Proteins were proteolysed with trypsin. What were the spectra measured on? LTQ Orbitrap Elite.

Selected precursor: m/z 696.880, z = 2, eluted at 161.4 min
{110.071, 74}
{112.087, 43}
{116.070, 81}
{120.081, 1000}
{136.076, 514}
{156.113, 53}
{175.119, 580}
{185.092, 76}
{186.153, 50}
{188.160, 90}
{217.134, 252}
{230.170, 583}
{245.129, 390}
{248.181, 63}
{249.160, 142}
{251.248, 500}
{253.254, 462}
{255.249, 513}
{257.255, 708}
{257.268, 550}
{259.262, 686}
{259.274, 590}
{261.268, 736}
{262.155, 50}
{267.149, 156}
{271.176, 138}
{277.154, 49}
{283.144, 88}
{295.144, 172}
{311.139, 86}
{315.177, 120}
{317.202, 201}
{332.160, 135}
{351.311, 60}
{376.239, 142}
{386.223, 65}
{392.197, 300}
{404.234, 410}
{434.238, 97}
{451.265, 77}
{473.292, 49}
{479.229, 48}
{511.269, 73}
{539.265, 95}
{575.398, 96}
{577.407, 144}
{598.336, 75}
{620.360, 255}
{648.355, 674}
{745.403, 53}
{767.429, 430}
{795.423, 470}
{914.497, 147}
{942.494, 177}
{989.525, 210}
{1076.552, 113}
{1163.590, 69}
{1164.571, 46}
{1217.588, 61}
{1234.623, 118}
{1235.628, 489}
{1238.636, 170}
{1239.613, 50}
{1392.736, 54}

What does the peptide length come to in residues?
Its length is 9 residues.

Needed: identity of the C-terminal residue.
Arginine, R.

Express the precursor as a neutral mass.
The expression (m/z − 1.00728) × 2 evaluates to 1391.745 Da.

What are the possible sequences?
[TMT6plex]-SSPFFFYLR - 0.99

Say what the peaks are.
175.119 (y1); 451.265 (y3); 598.336 (y4); 745.403 (y5); 989.525 (y7); 1076.552 (y8); 317.202 (b1); 404.234 (b2); 648.355 (b4); 795.423 (b5); 942.494 (b6); 271.176 (y2-NH3); 434.238 (y3-NH3); 386.223 (b2-H2O); 376.239 (a2); 473.292 (a3); 620.360 (a4); 767.429 (a5); 914.497 (a6); 332.160 (SPF internal); 392.197 (PFF internal); 479.229 (SPFF internal); 539.265 (PFFF internal); 112.087 (imm. R-NH3); 120.081 (imm. F); 136.076 (imm. Y); 230.170 (whole tag)

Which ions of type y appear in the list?
y1, y3, y4, y5, y7 and y8.